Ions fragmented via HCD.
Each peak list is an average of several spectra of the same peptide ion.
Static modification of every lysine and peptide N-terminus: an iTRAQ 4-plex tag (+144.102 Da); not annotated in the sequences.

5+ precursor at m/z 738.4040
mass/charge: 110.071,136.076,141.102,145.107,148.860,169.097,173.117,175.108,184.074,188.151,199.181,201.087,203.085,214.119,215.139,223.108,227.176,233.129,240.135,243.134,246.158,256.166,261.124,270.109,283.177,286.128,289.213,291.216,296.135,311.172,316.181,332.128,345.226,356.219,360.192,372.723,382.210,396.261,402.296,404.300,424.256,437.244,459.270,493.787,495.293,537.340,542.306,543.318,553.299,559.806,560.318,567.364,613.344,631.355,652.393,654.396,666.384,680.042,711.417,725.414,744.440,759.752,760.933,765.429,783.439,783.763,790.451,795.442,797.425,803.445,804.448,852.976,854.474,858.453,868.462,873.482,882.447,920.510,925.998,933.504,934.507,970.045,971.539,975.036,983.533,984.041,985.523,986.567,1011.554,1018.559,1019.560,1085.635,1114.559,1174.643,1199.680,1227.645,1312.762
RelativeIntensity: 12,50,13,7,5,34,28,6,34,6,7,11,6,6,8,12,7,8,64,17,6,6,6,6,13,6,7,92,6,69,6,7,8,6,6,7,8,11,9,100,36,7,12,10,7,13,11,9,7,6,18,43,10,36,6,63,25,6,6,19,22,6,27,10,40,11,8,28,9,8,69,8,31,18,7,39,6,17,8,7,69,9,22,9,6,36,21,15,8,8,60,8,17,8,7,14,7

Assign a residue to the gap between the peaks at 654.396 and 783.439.
A residue mass of 129.043, that of glutamate (E), matches the observed gap of 129.043.

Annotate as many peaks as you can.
{"y1": 291.216, "y2": 404.300, "y3": 567.364, "y4": 654.396, "y5": 783.439, "y6": 854.474, "y7": 985.523, "y8": 1114.559, "y9": 1227.645, "y23 3+": 868.462, "b1": 246.158, "b2": 345.226, "b3": 459.270, "b4": 560.318, "b5": 631.355, "b6": 744.440, "b7": 873.482, "b8": 986.567, "b9": 1085.635, "b10": 1199.680, "b11": 1312.762, "b12 2+": 725.414, "b13 2+": 760.933, "b14 2+": 804.448, "b15 2+": 852.976, "b16 2+": 934.507, "b17 2+": 984.041, "b18 2+": 1019.560, "b22 2+": 1174.643, "y5-H2O": 765.429, "y17-H2O 2+": 983.533, "b4-H2O": 542.306, "b5-H2O": 613.344, "b14-H2O 2+": 795.442, "b16-NH3 2+": 925.998, "b17-H2O 2+": 975.036, "int(AP-CO)": 141.102, "int(AP)": 169.097, "int(II-CO)": 199.181, "int(AE)": 201.087, "int(MA)": 203.085, "int(VN)": 214.119, "int(LE-CO)": 215.139, "int(II)": 227.176, "int(PY-CO)": 233.129, "int(APA)": 240.135, "int(LE)": 243.134, "int(AAI)": 256.166, "int(PY)": 261.124, "int(HAS)": 296.135, "int(APAA)": 311.172, "int(EMA)": 332.128, "int(LEI)": 356.219, "int(PYV)": 360.192, "int(PAAAI)": 424.256, "int(PAAAII)": 537.340, "immonium H": 110.071, "immonium Y": 136.076, "whole tag": 145.107}

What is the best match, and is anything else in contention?
TVNTALEIVNLHASPYVAPAAAIIEMAESYLK
Confidence: firm
Not ruled out: none

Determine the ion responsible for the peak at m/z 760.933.
Assignment for m/z 760.933: b13 2+, i.e. the first 13 residues (TVNTALEIVNLHA), charge 2+.

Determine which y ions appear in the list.
y1, y2, y3, y4, y5, y6, y7, y8, y9 and y23.

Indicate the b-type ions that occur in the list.
b1, b2, b3, b4, b5, b6, b7, b8, b9, b10, b11, b12, b13, b14, b15, b16, b17, b18 and b22.